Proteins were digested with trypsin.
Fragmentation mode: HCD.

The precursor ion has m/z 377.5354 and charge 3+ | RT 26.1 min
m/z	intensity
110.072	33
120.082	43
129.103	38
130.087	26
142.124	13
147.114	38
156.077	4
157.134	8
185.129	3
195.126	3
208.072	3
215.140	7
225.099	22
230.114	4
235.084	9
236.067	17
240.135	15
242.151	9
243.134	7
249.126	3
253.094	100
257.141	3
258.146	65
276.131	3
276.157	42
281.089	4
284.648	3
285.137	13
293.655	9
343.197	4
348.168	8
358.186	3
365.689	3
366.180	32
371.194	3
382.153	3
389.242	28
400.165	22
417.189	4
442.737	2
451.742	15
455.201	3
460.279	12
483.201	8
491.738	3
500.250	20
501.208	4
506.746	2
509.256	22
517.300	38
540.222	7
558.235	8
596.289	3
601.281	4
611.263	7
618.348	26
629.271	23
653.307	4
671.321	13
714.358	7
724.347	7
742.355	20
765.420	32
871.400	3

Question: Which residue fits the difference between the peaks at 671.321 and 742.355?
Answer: The match is alanine (A): gap 71.034, residue mass 71.037.

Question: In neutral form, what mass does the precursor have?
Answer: That works out to 1129.584 Da: (m/z − 1.00728) × 3.

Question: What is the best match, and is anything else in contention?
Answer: LDHFTGAIEK - secure, 99%

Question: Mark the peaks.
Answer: y1 at 147.114, y2 at 276.157, y3 at 389.242, y3 2+ at 195.126, y4 at 460.279, y5 at 517.300, y6 at 618.348, y7 at 765.420, y8 2+ at 451.742, y9 2+ at 509.256, b3 at 366.180, b6 at 671.321, b7 at 742.355, y1-H2O at 129.103, y1-NH3 at 130.087, y2-H2O at 258.146, y8-H2O 2+ at 442.737, y9-H2O 2+ at 500.250, b3-H2O at 348.168, b5-H2O at 596.289, b6-H2O at 653.307, b7-H2O at 724.347, a7 at 714.358, internal-AI-CO at 157.134, internal-AI at 185.129, internal-IE-CO at 215.140, internal-DH-CO at 225.099, internal-TGA at 230.114, internal-GAI at 242.151, internal-IE at 243.134, internal-FT at 249.126, internal-DH at 253.094, internal-HF-CO at 257.141, internal-HF at 285.137, internal-TGAI at 343.197, internal-GAIE at 371.194, internal-DHF at 400.165, immonium H at 110.072, immonium F at 120.082